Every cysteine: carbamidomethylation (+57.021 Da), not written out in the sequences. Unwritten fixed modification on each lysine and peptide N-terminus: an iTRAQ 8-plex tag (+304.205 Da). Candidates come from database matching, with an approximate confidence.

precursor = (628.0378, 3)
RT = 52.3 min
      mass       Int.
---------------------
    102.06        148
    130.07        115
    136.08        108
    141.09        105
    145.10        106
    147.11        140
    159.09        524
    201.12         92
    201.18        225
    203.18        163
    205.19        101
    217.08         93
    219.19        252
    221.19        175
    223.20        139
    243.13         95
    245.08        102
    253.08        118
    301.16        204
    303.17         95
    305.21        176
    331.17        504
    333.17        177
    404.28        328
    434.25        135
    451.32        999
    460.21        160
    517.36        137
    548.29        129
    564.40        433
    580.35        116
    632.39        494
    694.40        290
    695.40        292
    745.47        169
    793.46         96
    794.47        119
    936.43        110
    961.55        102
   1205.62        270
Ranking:
1) VLDITDEDLLK, 99%
Formula: C70[13C]14H144N18[15N]2O27 | Explained intensity: 37% | Bond coverage: 8 of 10 | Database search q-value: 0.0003 | Species: Penaeus vannamei | Precursor neutral mass: 1881.092 Da
Fragment matches: 102.06 = immonium E, 404.28 = b1, 451.32 = y1, 517.36 = b2, 564.40 = y2, 632.39 = b3, 745.47 = b4, 961.55 = b6, 1205.62 = b8

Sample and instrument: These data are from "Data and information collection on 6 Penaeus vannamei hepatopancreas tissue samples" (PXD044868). The sample was prepared from Penaeus vannamei. Sample details: material: hepatopancreas; treatment: white spot syndrome virus infection; time: 12 h post infection. Protease for the digest: trypsin. Instrument used: Q Exactive HF.